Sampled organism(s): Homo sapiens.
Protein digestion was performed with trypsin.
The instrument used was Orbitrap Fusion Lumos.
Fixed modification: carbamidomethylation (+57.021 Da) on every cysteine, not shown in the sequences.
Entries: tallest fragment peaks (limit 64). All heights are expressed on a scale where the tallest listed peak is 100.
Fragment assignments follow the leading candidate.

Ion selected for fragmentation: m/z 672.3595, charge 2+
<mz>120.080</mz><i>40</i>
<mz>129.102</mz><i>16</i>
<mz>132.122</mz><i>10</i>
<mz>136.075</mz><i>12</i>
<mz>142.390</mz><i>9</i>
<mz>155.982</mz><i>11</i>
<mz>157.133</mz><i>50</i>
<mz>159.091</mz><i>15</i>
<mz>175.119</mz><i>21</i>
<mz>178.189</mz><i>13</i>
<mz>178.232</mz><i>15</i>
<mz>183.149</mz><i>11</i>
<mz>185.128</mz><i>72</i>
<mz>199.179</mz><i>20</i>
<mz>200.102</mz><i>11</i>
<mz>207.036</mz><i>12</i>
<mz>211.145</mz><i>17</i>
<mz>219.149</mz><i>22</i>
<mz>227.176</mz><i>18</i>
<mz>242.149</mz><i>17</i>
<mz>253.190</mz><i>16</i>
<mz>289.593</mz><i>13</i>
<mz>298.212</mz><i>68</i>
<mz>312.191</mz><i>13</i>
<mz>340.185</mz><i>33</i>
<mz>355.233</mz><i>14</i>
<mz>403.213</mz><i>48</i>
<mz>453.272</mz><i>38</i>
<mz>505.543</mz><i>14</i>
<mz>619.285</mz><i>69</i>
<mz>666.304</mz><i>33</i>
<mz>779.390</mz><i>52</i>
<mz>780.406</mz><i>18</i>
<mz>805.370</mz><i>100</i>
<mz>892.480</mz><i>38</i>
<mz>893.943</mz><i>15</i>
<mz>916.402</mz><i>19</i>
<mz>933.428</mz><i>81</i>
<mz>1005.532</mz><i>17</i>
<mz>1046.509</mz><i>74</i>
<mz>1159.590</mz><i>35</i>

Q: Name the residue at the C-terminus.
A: R = arginine.

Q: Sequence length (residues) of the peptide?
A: The peptide has 11 residues.

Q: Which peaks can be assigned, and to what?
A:
175.119	y1 +R
403.213	y3 +PM
619.285	y5 +SE
805.370	y6 +W
933.428	y7 +Q
1046.509	y8 +L
1159.590	y9 +L
185.128	b2 +AL
298.212	b3 +L
916.402	y7-17
157.133	a2
199.179	internal LL-28
227.176	internal LL
242.149	internal LQ
355.233	internal LLQ
159.091	imm(W)

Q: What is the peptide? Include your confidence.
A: ALLLQWSEPMR
Reliability: 0.99
Other contenders: none close

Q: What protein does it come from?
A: Usherin (USH2A, O75445), residues 4082 to 4092.

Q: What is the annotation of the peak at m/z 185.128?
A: The peak at m/z 185.128 is the ion b2, which here means the first 2 residues (AL), charge 1+.

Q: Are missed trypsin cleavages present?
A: Missed cleavages: none.

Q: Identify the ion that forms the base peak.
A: The annotation at m/z 805.370 is y6, which stands for the last 6 residues (WSEPMR), charge 1+.